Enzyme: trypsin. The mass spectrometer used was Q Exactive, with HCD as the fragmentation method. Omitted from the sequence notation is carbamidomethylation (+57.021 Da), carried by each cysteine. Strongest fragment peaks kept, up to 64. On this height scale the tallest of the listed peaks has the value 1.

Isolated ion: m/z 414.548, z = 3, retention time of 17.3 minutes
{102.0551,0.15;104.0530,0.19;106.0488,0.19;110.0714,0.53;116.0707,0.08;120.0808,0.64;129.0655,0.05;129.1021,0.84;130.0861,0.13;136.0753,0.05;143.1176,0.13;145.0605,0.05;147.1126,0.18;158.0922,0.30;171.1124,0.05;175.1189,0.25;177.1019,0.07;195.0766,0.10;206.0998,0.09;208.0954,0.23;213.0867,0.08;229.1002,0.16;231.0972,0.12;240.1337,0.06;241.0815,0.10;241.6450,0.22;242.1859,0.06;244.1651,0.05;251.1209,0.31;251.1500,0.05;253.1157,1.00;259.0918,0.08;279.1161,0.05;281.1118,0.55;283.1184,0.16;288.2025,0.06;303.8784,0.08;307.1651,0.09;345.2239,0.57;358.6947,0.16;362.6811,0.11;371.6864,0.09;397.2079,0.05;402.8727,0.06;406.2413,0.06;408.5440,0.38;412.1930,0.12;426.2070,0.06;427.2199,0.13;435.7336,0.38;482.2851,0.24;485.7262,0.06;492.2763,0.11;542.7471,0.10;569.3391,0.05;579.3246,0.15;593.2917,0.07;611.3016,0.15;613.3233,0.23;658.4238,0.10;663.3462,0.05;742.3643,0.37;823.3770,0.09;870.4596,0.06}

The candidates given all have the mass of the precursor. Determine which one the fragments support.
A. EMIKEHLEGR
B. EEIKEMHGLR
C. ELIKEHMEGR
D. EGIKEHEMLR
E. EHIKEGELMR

B = EEIKEMHGLR.

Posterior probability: 99%
Annotated peaks: 175.12 (y1), 288.20 (y2), 345.22 (y3), 482.29 (y4), 241.65 (y4 2+), 613.32 (y5), 307.17 (y5 2+), 742.36 (y6), 371.69 (y6 2+), 870.46 (y7), 435.73 (y7 2+), 492.28 (y8 2+), 259.09 (b2), 158.09 (y1-NH3), 362.68 (y6-H2O 2+), 427.22 (y7-NH3 2+), 241.08 (b2-H2O), 611.30 (b5-H2O), 102.06 (a1), 231.10 (a2), 408.54 (precursor-H2O 3+), 143.12 (int. GL-CO), 171.11 (int. GL), 242.19 (int. IK), 104.05 (immonium M), 110.07 (immonium H)